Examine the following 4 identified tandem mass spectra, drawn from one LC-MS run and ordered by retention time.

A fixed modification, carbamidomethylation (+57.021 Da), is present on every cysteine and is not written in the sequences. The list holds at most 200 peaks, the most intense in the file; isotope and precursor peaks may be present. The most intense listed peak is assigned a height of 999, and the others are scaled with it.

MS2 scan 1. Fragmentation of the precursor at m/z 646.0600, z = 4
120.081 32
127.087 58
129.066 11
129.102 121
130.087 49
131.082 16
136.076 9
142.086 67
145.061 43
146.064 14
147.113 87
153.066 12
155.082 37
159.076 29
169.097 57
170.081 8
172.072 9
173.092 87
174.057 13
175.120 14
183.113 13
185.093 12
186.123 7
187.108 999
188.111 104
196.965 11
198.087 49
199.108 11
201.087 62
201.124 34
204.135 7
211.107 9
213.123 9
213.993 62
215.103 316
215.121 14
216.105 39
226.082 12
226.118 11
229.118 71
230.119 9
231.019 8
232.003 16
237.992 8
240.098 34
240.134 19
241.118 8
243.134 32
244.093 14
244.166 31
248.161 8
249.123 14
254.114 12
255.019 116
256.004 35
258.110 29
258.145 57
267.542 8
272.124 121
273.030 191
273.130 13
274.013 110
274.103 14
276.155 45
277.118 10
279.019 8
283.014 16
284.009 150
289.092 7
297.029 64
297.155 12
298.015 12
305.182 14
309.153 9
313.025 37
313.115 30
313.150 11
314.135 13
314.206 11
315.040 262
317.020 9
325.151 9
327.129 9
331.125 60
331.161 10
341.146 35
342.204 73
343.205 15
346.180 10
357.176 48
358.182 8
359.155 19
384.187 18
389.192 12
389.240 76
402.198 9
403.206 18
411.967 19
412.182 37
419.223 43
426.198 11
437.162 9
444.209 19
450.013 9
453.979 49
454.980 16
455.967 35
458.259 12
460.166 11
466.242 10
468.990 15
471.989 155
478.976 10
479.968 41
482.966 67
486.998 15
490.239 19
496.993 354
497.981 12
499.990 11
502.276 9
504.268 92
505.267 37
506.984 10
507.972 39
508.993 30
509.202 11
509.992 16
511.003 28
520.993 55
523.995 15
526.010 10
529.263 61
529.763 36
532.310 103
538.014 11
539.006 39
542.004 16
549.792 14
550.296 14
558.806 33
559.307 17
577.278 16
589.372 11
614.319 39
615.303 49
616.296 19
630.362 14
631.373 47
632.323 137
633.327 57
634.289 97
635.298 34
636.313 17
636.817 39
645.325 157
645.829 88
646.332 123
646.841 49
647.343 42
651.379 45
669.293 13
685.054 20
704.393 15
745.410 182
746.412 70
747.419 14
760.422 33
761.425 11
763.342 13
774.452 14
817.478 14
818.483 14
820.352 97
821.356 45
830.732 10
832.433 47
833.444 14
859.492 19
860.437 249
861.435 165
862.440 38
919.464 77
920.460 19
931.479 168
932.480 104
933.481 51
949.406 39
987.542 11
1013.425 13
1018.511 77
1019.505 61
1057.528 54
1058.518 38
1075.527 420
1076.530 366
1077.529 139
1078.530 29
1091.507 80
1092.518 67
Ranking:
1. EFLECSAKGGRGDVGSADIQDLEK, 0.90
PTMs: only the fixed ones
Observed mass: 2580.211 Da
Stretches of unproven order: E1-F2, L3-V14
Ion assignments:
- imm. F, 120.081
- y1-18, 129.102
- y1-17, 130.087
- y1, 147.113
- a2, 249.123
- y2-18, 258.145
- int. GDV, 272.124
- int. GDV isotope, 273.130
- int. SAD, 274.103
- y2, 276.155
- b2, 277.118
- int. GSAD, 331.125
- int. DIQ, 357.176
- int. DIQ isotope, 358.182
- int. DVGS, 359.155
- y3, 389.240
- y8^2+, 466.242
- y4, 504.268
- y4 isotope, 505.267
- y10-18^2+, 529.263
- y10-18^2+ isotope, 529.763
- y5-18, 614.319
- y5-17, 615.303
- y5, 632.323
- y5 isotope, 633.327
- y12-18^2+, 636.313
- y6, 745.410
- y6 isotope, 746.412
- y6 2nd isotope, 747.419
- y7, 860.437
- y7 isotope, 861.435
- y7 2nd isotope, 862.440
- y8, 931.479
- y8 isotope, 932.480
- y8 2nd isotope, 933.481
- y9, 1018.511
- y9 isotope, 1019.505
- y10, 1075.527
- y10 isotope, 1076.530
- y10 2nd isotope, 1077.529
- y10 3rd isotope, 1078.530

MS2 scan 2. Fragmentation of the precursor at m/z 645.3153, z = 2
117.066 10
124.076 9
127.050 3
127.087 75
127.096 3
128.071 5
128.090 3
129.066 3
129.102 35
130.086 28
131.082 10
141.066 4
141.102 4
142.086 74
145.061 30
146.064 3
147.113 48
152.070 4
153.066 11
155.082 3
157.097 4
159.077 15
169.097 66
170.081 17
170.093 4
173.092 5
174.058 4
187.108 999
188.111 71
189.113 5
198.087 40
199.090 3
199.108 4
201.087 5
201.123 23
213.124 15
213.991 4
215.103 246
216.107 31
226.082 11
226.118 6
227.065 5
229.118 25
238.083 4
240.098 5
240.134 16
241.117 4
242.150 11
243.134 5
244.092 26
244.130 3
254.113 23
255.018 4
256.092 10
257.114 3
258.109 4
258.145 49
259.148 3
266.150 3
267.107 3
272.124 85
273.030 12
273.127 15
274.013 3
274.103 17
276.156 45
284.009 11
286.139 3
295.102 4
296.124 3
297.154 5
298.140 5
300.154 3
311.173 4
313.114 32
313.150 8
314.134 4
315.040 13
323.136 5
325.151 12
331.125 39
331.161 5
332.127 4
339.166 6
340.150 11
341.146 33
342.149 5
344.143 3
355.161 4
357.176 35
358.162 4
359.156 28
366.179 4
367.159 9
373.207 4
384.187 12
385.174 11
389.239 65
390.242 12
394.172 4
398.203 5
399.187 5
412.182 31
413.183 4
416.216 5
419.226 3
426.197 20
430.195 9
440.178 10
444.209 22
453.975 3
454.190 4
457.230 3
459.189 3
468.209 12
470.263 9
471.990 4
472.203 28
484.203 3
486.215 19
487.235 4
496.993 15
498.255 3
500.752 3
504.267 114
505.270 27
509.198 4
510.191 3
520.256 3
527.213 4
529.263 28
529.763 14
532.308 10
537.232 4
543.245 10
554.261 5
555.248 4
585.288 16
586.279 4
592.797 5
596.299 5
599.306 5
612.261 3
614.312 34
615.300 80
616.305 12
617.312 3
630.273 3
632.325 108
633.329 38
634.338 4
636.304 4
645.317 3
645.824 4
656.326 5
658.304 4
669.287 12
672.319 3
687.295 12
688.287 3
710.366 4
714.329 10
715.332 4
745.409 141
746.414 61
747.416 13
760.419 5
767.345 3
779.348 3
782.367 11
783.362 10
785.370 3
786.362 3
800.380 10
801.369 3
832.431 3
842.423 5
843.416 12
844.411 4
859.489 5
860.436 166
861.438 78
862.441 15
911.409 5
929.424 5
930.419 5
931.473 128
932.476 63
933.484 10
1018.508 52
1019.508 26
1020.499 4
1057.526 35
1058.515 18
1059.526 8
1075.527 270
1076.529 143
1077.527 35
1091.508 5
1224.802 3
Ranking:
1. DVGSADIQDLEK, 0.99
PTMs: none
Observed mass: 1288.616 Da
Stretches of unproven order: D1-V2
Ion assignments:
- int. GS-28, 117.066
- int. GS-18, 127.050
- y1-18, 129.102
- y1-17, 130.086
- int. SA-28, 131.082
- int. SA-18, 141.066
- int. GS, 145.061
- int. GS isotope, 146.064
- y1, 147.113
- int. VG, 157.097
- int. SA, 159.077
- a2, 187.108
- a2 isotope, 188.111
- a2 2nd isotope, 189.113
- int. DI-28, 201.123
- b2, 215.103
- b2 isotope, 216.107
- int. DI, 229.118
- int. IQ, 242.150
- int. LE, 243.134
- int. QD, 244.092
- a3, 244.130
- b3-18, 254.113
- int. SAD-18, 256.092
- y2-18, 258.145
- y2-18 isotope, 259.148
- b3, 272.124
- b3 isotope, 273.127
- int. SAD, 274.103
- y2, 276.156
- int. ADI, 300.154
- int. GSAD, 331.125
- a4, 331.161
- int. GSAD isotope, 332.127
- int. DLE-18, 340.150
- b4-18, 341.146
- b4-18 isotope, 342.149
- int. DIQ, 357.176
- int. DLE, 358.162
- b4, 359.156
- y6^2+, 373.207
- y3, 389.239
- y3 isotope, 390.242
- b5-18, 412.182
- b5-18 isotope, 413.183
- b5, 430.195
- y8-18^2+, 457.230
- int. IQDL, 470.263
- int. DIQD, 472.203
- y4-17, 487.235
- y9-18^2+, 500.752
- y4, 504.267
- y4 isotope, 505.270
- b6-18, 527.213
- y10-18^2+, 529.263
- y10-18^2+ isotope, 529.763
- y5-18, 614.312
- y5-17, 615.300
- y5-17 isotope, 616.305
- y5-17 2nd isotope, 617.312
- y5, 632.325
- y5 isotope, 633.329
- y5 2nd isotope, 634.338
- precursor-18^2+, 636.304
- precursor^2+, 645.317
- precursor^2+ isotope, 645.824
- b7, 658.304
- y6, 745.409
- y6 isotope, 746.414
- y6 2nd isotope, 747.416
- b8, 786.362
- y7-18, 842.423
- y7-17, 843.416
- y7, 860.436
- y7 isotope, 861.438
- y7 2nd isotope, 862.441
- y8, 931.473
- y8 isotope, 932.476
- y8 2nd isotope, 933.484
- y9, 1018.508
- y9 isotope, 1019.508
- y10-18, 1057.526
- y10, 1075.527
- y10 isotope, 1076.529
- y10 2nd isotope, 1077.527

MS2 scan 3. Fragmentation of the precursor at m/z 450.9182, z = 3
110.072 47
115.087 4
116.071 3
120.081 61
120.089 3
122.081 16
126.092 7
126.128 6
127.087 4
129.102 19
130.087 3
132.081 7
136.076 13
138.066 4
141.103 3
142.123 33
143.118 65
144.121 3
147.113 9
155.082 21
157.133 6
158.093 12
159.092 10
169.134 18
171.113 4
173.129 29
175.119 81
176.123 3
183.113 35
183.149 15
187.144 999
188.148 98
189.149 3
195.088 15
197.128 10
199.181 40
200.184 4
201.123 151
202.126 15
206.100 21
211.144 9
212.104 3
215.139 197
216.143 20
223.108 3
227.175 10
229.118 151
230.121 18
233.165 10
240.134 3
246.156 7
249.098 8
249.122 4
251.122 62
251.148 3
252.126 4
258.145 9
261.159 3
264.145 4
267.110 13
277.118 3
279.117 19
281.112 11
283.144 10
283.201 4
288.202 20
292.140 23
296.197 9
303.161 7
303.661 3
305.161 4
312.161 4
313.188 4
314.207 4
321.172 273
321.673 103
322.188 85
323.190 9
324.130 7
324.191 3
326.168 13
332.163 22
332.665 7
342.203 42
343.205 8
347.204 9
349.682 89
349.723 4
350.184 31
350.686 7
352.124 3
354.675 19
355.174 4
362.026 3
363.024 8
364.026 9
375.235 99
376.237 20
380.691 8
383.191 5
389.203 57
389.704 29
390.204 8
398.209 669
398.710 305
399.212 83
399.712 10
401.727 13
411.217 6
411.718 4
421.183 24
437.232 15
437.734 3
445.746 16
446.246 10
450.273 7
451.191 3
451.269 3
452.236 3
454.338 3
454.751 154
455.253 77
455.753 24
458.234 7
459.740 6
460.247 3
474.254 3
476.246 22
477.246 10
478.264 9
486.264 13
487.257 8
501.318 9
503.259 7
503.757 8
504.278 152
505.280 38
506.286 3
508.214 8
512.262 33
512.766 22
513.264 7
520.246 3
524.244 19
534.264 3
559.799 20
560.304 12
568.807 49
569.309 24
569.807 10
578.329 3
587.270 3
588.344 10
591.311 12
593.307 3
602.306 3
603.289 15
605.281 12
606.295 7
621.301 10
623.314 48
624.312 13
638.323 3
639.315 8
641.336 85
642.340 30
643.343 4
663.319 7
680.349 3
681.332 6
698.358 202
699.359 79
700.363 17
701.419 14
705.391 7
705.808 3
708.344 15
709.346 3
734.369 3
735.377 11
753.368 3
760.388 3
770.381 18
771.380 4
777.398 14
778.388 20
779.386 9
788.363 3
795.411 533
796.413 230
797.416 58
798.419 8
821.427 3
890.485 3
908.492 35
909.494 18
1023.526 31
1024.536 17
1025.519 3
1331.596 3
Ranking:
1. TLIDLPGHESLR, 0.99
PTMs: none
Observed mass: 1349.733 Da
Stretches of unproven order: T1-L2
Ion assignments:
- imm. H, 110.072
- int. PG-28, 127.087
- int. PG, 155.082
- y1-17, 158.093
- int. SL-28, 173.129
- y1, 175.119
- y1 isotope, 176.123
- int. SL-18, 183.113
- int. LP-28, 183.149
- a2, 187.144
- a2 isotope, 188.148
- a2 2nd isotope, 189.149
- int. GH, 195.088
- b2-18, 197.128
- int. LI-28, 199.181
- int. LI-28 isotope, 200.184
- int. SL, 201.123
- int. SL isotope, 202.126
- int. LP, 211.144
- b2, 215.139
- b2 isotope, 216.143
- int. LI, 227.175
- int. ID, 229.118
- int. ID isotope, 230.121
- int. HE-18, 249.098
- int. HE, 267.110
- y2, 288.202
- int. PGH, 292.140
- y5^2+, 321.172
- y5^2+ isotope, 321.673
- int. GHE, 324.130
- int. DLP, 326.168
- int. LID, 342.203
- int. LID isotope, 343.205
- y6^2+, 349.682
- y6^2+ isotope, 350.184
- y6^2+ 2nd isotope, 350.686
- y3, 375.235
- y3 isotope, 376.237
- int. DLPG, 383.191
- y7-18^2+, 389.203
- y7-18^2+ isotope, 389.704
- y7-18^2+ 2nd isotope, 390.204
- y7^2+, 398.209
- y7^2+ isotope, 398.710
- y7^2+ 2nd isotope, 399.212
- y7^2+ 3rd isotope, 399.712
- int. PGHE, 421.183
- y8-18^2+, 445.746
- y8-18^2+ isotope, 446.246
- y8^2+, 454.751
- y8^2+ isotope, 455.253
- y8^2+ 2nd isotope, 455.753
- y4-18, 486.264
- y9-18^2+, 503.259
- y9-18^2+ isotope, 503.757
- y4, 504.278
- y4 isotope, 505.280
- y4 2nd isotope, 506.286
- int. PGHES, 508.214
- y9^2+, 512.262
- y9^2+ isotope, 512.766
- y9^2+ 2nd isotope, 513.264
- y10-18^2+, 559.799
- y10-18^2+ isotope, 560.304
- y10^2+, 568.807
- y10^2+ isotope, 569.309
- y10^2+ 2nd isotope, 569.807
- int. PGHESL, 621.301
- y5, 641.336
- y5 isotope, 642.340
- y5 2nd isotope, 643.343
- y6-18, 680.349
- y6-17, 681.332
- y6, 698.358
- y6 isotope, 699.359
- y6 2nd isotope, 700.363
- y7-18, 777.398
- y7-17, 778.388
- y7-17 isotope, 779.386
- y7, 795.411
- y7 isotope, 796.413
- y7 2nd isotope, 797.416
- y7 3rd isotope, 798.419
- y8-18, 890.485
- y8, 908.492
- y8 isotope, 909.494
- y9, 1023.526
- y9 isotope, 1024.536

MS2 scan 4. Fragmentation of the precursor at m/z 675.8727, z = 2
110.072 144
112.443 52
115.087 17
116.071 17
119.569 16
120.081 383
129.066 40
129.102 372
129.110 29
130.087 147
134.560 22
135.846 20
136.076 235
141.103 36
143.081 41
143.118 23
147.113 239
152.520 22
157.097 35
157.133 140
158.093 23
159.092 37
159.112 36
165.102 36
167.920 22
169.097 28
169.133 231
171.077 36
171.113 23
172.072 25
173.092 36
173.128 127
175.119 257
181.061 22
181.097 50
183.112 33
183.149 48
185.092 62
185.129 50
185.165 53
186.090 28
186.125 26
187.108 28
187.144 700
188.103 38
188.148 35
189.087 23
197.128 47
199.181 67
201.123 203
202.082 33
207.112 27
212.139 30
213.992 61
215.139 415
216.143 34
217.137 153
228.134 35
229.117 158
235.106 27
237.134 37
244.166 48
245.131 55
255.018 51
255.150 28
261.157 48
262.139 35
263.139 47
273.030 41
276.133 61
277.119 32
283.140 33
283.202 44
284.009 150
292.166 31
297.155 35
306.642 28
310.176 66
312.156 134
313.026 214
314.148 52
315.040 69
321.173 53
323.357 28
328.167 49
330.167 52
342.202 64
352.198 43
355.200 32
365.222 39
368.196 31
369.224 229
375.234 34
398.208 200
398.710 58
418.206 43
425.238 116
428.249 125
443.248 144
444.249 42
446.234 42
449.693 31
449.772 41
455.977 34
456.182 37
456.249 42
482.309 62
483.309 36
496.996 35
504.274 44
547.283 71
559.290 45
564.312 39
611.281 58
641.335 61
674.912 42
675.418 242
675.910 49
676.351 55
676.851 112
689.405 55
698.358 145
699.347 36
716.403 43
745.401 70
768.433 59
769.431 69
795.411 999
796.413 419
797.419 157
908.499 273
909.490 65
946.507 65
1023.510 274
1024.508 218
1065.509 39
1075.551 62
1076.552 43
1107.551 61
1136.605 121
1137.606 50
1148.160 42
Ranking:
1. TLIDLPGHESLR, 0.99
PTMs: none
Observed mass: 1349.731 Da
Stretches of unproven order: T1-L2, S10-L11
Ion assignments:
- imm. H, 110.072
- y1-17, 158.093
- y1, 175.119
- a2, 187.144
- a2 isotope, 188.148
- b2-18, 197.128
- b2, 215.139
- b2 isotope, 216.143
- int. ESL-18, 312.156
- int. ESL, 330.167
- int. LID, 342.202
- y3, 375.234
- y7^2+, 398.208
- y7^2+ isotope, 398.710
- b4-18, 425.238
- b4, 443.248
- b4 isotope, 444.249
- y8-17^2+, 446.234
- y4, 504.274
- y5, 641.335
- y6, 698.358
- y7, 795.411
- y7 isotope, 796.413
- y7 2nd isotope, 797.419
- y8, 908.499
- y9, 1023.510
- y9 isotope, 1024.508
- y10, 1136.605
- y10 isotope, 1137.606

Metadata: The sample was prepared from Homo sapiens. Ion dissociation was performed by HCD.